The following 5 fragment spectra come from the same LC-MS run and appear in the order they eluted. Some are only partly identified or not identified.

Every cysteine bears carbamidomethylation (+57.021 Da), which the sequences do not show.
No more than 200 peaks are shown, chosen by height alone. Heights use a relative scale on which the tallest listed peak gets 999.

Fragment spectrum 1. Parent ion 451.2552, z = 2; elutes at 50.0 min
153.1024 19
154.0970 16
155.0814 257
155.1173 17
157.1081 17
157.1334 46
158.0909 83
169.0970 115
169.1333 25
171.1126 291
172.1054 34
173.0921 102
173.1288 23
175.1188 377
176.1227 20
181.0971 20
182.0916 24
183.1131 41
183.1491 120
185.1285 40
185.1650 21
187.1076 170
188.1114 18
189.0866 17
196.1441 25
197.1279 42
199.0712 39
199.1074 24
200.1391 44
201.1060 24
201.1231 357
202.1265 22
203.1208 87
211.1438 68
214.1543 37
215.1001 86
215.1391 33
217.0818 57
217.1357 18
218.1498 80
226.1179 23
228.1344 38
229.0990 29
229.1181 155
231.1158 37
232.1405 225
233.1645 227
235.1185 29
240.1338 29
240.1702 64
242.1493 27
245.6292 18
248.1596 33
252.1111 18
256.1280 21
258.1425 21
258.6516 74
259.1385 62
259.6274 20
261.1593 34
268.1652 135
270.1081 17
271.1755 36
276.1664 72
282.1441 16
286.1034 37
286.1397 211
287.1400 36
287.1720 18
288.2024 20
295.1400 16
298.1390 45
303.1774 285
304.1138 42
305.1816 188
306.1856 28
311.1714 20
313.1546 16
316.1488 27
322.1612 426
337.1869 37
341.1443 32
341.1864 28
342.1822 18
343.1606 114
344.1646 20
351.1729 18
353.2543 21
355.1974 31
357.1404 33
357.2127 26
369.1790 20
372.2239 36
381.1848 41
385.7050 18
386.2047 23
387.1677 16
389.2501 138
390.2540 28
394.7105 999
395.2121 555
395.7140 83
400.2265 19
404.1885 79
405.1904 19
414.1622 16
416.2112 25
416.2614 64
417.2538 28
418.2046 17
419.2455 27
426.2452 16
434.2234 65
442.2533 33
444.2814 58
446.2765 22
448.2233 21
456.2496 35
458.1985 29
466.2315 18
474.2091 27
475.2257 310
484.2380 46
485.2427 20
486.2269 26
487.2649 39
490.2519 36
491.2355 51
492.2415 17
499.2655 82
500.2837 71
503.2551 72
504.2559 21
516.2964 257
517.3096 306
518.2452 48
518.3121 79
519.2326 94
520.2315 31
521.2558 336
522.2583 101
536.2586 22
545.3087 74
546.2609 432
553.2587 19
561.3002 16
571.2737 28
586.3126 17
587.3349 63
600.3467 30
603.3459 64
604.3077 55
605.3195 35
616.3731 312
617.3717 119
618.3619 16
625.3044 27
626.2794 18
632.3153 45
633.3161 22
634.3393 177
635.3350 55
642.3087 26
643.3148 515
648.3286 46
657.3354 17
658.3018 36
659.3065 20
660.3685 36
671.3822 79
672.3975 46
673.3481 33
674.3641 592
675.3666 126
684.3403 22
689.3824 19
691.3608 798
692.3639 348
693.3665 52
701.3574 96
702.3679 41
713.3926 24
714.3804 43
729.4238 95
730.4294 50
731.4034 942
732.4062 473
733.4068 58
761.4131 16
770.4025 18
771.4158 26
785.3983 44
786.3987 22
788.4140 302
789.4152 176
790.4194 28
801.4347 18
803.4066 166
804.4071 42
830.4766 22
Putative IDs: {"LPGISESAK": "90%"}
Elemental formula: C39H68N10O14 | Calculated mass: 900.4916 Da
What each peak is:
a2	183.1491
y2-H2O	200.1391
y2-NH3	201.1231
y2-NH3 isotope	202.1265
b2	211.1438
y2	218.1498
internal GIS-H2O	240.1338
a3	240.1702
internal GIS	258.1425
b3	268.1652
internal SES-H2O	286.1034
y3-H2O	287.1720
internal SES	304.1138
y3	305.1816
y3 isotope	306.1856
internal PGIS	355.1974
y8-H2O 2+	385.7050
y8 2+	394.7105
y8 2+ isotope	395.2121
y8 2+ 2nd isotope	395.7140
y4-H2O	416.2112
y4	434.2234
internal PGISE	484.2380
internal PGISE isotope	485.2427
y5	521.2558
y5 isotope	522.2583
internal PGISES	571.2737
y6	634.3393
y7-H2O	673.3481
y7	691.3608
y7 isotope	692.3639
y7 2nd isotope	693.3665
y8-H2O	770.4025
y8	788.4140
y8 isotope	789.4152
y8 2nd isotope	790.4194

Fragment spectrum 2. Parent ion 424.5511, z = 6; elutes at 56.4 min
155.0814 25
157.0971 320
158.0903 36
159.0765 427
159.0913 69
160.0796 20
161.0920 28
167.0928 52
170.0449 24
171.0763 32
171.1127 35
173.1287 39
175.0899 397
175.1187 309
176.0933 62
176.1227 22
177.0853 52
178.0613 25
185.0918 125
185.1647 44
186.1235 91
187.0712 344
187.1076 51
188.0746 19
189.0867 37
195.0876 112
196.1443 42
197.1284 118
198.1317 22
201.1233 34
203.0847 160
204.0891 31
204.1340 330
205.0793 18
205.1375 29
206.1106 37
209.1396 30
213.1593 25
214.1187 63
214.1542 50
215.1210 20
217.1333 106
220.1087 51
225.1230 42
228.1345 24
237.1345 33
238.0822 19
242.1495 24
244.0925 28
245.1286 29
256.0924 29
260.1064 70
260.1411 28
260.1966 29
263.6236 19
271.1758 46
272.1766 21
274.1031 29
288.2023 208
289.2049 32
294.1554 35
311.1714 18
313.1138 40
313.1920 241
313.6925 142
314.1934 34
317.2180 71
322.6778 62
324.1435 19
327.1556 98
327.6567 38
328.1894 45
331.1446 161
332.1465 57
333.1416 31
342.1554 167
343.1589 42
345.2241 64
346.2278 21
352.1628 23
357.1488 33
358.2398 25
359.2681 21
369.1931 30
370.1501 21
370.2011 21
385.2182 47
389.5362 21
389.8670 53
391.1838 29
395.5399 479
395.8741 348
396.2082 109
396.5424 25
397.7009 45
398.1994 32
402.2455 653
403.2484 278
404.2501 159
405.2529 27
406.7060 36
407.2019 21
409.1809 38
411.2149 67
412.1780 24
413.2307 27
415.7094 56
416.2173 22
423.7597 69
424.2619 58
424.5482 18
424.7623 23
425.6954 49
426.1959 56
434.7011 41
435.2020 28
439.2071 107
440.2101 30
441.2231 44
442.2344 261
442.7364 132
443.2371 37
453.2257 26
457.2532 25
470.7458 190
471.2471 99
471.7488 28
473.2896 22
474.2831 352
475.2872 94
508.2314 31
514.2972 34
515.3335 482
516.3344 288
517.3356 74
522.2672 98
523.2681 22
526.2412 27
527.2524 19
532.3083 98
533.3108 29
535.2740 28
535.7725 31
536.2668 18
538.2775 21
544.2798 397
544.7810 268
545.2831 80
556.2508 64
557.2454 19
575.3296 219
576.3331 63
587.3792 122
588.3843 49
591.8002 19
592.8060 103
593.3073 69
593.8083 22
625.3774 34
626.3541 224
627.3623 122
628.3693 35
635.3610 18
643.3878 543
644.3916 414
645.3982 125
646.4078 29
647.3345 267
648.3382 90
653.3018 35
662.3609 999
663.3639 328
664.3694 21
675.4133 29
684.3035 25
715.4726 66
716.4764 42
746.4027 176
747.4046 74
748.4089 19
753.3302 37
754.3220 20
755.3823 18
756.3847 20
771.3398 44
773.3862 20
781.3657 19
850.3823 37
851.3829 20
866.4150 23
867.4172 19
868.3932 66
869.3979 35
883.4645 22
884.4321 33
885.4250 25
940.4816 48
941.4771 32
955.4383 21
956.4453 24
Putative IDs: unassigned
Part of the spectrum fits: SPFGHVDQSIGK (3+), giving b2 185.0918, y2 204.1340, y3 317.2180, y4 404.2501, b5 526.2412, y5 532.3083, y6 647.3345, y7 746.4027, b8 868.3932, y8 883.4645, y9 940.4816

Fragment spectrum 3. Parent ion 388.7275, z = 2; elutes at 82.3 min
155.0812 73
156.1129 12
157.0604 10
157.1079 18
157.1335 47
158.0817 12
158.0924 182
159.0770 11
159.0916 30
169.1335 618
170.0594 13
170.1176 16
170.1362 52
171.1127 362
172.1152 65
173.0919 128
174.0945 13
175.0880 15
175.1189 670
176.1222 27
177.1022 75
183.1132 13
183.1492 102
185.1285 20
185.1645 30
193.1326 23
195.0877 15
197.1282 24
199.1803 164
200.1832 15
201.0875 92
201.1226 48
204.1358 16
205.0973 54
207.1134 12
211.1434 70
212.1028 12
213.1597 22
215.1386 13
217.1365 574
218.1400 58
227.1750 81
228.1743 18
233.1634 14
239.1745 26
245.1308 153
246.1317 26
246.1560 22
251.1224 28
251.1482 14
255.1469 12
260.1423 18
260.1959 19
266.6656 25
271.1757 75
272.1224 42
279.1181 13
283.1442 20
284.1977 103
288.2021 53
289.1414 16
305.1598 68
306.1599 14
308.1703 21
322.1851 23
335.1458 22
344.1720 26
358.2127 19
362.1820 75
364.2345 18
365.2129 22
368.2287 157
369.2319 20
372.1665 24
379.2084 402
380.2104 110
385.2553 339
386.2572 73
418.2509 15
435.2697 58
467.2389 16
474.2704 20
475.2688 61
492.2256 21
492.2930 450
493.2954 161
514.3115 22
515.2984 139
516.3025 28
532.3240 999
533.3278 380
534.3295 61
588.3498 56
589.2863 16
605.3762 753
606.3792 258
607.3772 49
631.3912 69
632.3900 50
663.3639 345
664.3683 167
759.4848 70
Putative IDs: no confident match
Part of the spectrum fits: AEAMKVPFLR (3+), giving y1 175.1189, b2 201.0875, b3 272.1224, y2 288.2021, y3 435.2697, y4 532.3240, y5 631.3912, y6 759.4848

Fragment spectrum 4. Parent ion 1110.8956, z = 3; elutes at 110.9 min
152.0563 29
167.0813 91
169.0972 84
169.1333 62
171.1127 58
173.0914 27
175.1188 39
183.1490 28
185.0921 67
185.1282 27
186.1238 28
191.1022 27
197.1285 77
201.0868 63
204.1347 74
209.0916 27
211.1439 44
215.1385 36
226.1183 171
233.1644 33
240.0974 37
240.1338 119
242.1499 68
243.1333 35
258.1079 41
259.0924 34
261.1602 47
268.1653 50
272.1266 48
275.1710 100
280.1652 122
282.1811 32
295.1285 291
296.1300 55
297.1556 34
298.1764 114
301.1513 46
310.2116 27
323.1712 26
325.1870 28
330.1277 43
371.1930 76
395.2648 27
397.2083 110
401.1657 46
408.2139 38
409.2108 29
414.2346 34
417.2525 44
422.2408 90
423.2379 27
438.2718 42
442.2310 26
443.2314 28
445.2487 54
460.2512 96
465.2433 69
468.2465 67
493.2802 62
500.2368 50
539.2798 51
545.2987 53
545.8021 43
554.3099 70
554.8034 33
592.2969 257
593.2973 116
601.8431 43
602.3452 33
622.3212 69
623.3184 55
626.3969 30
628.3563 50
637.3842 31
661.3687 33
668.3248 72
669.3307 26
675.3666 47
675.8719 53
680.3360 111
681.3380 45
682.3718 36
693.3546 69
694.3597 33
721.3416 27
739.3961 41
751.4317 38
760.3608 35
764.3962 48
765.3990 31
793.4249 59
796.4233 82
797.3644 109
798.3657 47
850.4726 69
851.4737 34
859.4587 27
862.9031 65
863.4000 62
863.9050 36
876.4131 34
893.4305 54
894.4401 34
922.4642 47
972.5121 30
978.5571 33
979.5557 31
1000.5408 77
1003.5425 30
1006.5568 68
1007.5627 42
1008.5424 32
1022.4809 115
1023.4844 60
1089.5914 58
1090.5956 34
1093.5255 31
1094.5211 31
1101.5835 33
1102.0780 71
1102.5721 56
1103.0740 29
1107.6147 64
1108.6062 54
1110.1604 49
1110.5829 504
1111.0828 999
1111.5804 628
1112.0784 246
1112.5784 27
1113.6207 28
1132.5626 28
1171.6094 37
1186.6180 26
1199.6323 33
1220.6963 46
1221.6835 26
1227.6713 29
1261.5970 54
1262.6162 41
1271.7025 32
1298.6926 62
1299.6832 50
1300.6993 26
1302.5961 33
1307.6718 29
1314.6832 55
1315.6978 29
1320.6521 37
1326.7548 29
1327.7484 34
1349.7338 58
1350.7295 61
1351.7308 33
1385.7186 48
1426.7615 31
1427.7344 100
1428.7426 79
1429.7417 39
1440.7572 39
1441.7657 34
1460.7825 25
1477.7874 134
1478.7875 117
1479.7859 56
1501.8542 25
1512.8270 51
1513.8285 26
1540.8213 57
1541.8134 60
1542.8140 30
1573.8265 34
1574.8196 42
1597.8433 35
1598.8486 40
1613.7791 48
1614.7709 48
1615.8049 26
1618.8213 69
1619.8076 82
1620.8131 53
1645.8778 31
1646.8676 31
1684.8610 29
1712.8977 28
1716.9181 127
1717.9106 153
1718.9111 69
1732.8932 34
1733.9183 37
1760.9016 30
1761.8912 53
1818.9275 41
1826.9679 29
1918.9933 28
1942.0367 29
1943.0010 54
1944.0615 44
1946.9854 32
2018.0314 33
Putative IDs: unidentified
Part of the spectrum fits: AMSMAIDRPLLVEIGYGQAGK (2+), giving y2 204.1347, y3 275.1710, y5 460.2512, y6 623.3184, y7 680.3360, y8 793.4249, y9 922.4642, b11 1199.6323, b12 1298.6926, b13 1427.7344, b14 1540.8213, b15 1597.8433, b16 1760.9016

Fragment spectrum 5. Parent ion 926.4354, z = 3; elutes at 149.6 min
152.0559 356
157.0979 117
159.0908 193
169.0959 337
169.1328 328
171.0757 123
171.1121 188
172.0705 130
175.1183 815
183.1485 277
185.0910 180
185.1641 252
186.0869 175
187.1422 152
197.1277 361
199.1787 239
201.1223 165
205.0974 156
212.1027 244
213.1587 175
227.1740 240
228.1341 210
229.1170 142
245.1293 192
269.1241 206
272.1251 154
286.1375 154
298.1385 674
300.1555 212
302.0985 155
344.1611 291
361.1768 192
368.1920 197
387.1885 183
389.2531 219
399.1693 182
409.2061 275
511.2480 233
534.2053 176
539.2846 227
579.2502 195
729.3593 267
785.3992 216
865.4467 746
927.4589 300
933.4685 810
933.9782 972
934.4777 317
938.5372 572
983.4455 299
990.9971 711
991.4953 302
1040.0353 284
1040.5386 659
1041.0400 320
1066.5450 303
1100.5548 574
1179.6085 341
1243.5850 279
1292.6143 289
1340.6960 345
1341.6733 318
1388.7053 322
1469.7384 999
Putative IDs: no peptide assigned

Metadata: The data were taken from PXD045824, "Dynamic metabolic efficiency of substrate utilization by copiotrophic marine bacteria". The study covers Alteromonas macleodii and Ruegeria pomeroyi DSS-3. Cleavage enzyme: trypsin. Acquisition was done on Orbitrap Fusion.